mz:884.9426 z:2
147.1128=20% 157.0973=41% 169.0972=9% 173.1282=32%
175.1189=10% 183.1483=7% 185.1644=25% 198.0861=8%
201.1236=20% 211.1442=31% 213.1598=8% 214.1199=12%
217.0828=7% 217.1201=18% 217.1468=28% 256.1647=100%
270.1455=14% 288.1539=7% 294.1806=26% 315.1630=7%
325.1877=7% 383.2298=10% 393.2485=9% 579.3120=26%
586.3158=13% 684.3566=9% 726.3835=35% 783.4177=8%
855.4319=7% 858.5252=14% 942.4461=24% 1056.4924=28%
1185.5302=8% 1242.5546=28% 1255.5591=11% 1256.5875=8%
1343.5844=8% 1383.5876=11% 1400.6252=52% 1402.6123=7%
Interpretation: GVVIGTGENSEFGEVFK
Probability correct: 0.99
Elemental formula: C79H121N19O27 | Cleavages seen: 13 of 16 | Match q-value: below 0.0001 | Protein match: Calcium-transporting ATPase type 2C member 1 (ATP2C1, P98194) | Position in protein: 230-246 | Order taken from the database: G1-V2, G5-T6, G13-E14
Peak labels: 147.1128 = y1 | 294.1806 = y2 | 393.2485 = y3 | 579.3120 = y5 | 726.3835 = y6 | 855.4319 = y7 | 942.4461 = y8 | 1056.4924 = y9 | 1185.5302 = y10 | 1242.5546 = y11 | 1400.6252 = y13 | 157.0973 = b2 | 256.1647 = b3 | 1383.5876 = y13-NH3 | 185.1644 = int. VI-CO | 213.1598 = int. VI | 217.0828 = int. SE

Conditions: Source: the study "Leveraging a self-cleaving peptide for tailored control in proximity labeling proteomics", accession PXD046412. In terms of species, the sample is from Homo sapiens. Digestion: trypsin. MS used: Q Exactive HF. Processing: isotope clusters collapsed and converted to charge 1; other peaks left as measured.